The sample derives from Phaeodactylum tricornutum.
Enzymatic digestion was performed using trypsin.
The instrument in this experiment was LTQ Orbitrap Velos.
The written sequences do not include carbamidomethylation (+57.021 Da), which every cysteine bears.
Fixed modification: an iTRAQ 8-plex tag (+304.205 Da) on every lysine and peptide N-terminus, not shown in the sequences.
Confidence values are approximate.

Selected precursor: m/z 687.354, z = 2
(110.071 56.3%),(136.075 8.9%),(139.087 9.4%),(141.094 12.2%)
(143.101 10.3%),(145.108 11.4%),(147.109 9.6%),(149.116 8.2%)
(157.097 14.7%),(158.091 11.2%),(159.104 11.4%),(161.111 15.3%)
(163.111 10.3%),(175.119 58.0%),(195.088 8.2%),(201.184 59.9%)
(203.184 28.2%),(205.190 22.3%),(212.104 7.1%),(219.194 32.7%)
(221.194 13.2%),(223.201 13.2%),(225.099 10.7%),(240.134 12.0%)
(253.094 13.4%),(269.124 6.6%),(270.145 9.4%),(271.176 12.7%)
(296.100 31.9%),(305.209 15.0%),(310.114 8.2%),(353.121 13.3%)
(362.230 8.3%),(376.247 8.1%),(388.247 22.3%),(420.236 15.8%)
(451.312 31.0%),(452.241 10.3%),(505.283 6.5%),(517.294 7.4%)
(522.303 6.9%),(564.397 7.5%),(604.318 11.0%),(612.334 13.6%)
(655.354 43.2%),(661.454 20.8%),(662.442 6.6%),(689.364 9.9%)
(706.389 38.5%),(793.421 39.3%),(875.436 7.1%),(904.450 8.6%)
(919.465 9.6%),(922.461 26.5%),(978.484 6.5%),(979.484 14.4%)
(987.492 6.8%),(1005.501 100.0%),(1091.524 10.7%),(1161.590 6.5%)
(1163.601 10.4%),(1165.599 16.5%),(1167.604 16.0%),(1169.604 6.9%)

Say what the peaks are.
* 175.119 = y1 +R
* 522.303 = y4 +SFL
* 706.389 = y6 +PS
* 793.421 = y7 +S
* 922.461 = y8 +E
* 158.091 = y1-NH3
* 271.176 = y2-NH3
* 689.364 = y6-NH3
* 904.450 = y8-H2O
* 517.294 = b2-CH4SO
* 875.436 = b6-CH4SO
* 655.354 = precursor-CH4SO++

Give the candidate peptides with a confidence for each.
  M[+15.9949]ESPSSFLR (confidence 99%)

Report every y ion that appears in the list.
y1, y4, y6, y7 and y8.